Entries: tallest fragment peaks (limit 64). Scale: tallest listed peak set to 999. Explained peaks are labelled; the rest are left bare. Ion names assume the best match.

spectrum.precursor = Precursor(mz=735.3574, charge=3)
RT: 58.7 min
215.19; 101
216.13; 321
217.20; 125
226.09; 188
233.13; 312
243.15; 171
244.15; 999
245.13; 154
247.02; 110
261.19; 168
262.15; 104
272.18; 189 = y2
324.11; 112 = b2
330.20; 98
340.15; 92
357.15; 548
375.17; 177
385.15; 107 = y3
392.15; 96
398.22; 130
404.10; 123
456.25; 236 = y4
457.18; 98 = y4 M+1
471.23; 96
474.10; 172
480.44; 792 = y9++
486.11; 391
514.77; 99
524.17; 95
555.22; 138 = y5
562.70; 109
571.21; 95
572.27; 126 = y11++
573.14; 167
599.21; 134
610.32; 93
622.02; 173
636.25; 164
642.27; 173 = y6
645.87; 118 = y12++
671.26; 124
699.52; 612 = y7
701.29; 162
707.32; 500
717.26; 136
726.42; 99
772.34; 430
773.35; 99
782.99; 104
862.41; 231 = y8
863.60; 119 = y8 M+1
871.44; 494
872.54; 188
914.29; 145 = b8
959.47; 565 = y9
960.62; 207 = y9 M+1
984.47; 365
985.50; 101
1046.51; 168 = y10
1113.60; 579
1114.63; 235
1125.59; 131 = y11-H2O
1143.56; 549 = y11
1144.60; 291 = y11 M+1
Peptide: YC[Carbamidomethyl]GADFSLFPSPYGSVALPR
Est. probability: 99%
Also possible: n/a
Molecular formula: C102H146N24O29S | Theoretical neutral mass: 2203.0408 Da | Precursor error: +4.3 ppm | Matched intensity: 35% | Bond coverage: 12 of 19 | Source protein: 2,3-diketo-5-methylthiopentyl-1-phosphate enolase (mtnW, O31666) | Position in protein: 285-304

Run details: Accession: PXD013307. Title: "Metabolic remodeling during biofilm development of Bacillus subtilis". The sample is from Bacillus subtilis subsp. subtilis NCIB 3610 = ATCC 6051 = DSM 10. Experimental condition: strain: NCIB 3610; material: pellicle biofilm cells; time: 28 h. enzyme=trypsin. Ions fragmented via HCD. Fragment masses are of low resolution, good to about 0.5 m/z.